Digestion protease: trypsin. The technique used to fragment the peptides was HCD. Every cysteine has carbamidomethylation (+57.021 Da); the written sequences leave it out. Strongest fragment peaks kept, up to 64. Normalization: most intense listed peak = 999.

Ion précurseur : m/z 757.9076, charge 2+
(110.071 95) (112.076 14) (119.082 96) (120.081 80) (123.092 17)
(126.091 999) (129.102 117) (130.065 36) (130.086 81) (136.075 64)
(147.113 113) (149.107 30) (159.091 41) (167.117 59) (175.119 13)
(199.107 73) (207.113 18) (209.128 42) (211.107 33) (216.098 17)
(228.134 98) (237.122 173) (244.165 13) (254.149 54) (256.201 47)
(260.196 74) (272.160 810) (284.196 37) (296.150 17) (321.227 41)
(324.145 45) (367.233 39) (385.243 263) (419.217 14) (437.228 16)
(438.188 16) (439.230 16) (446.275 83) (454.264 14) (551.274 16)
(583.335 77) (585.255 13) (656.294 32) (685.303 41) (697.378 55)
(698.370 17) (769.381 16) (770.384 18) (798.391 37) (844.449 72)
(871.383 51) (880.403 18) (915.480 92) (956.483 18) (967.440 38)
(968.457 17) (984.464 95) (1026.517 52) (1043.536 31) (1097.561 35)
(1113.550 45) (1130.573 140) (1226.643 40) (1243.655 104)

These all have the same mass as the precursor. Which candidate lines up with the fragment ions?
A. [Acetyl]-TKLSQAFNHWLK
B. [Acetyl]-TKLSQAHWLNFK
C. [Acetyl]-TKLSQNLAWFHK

Select A ([Acetyl]-TKLSQAFNHWLK). b and y ion matches: 12 for A, 8 for B and 7 for C.

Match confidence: 99%
Explained peaks:
m/z 147.113: y(1)
m/z 260.196: y(2)
m/z 446.275: y(3)
m/z 583.335: y(4)
m/z 697.378: y(5)
m/z 844.449: y(6)
m/z 915.480: y(7)
m/z 1043.536: y(8)
m/z 1130.573: y(9)
m/z 1243.655: y(10)
m/z 272.160: b(2)
m/z 385.243: b(3)
m/z 129.102: y(1)-H2O
m/z 130.086: y(1)-NH3
m/z 1026.517: y(8)-NH3
m/z 1113.550: y(9)-NH3
m/z 1226.643: y(10)-NH3
m/z 254.149: b(2)-H2O
m/z 367.233: b(3)-H2O
m/z 454.264: b(4)-H2O
m/z 244.165: a(2)
m/z 216.098: int SQ
m/z 296.150: int HW-CO
m/z 324.145: int HW
m/z 437.228: int HWL
m/z 438.188: int NHW
m/z 551.274: int NHWL
m/z 585.255: int FNHW
m/z 110.071: immonium H
m/z 120.081: immonium F
m/z 159.091: immonium W